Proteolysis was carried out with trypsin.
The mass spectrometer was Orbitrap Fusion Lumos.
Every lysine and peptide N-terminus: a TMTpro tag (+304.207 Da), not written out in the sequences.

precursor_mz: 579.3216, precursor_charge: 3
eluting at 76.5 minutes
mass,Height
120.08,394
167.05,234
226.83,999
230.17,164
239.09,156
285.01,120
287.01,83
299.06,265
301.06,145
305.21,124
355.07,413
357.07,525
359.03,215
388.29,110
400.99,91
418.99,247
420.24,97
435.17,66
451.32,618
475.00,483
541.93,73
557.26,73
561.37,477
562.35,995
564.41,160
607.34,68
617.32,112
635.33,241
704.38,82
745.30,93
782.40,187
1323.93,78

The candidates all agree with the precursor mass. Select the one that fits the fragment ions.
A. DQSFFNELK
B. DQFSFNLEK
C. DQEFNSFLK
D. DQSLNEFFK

DQSFFNELK, choice A.

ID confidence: 99%
Matched peaks:
  451.32 y1
  120.08 Imm-F
  635.33 b3
  782.40 b4
  564.41 y2
  305.21 whole tag
  617.32 b3-H2O
  420.24 b1
  607.34 a3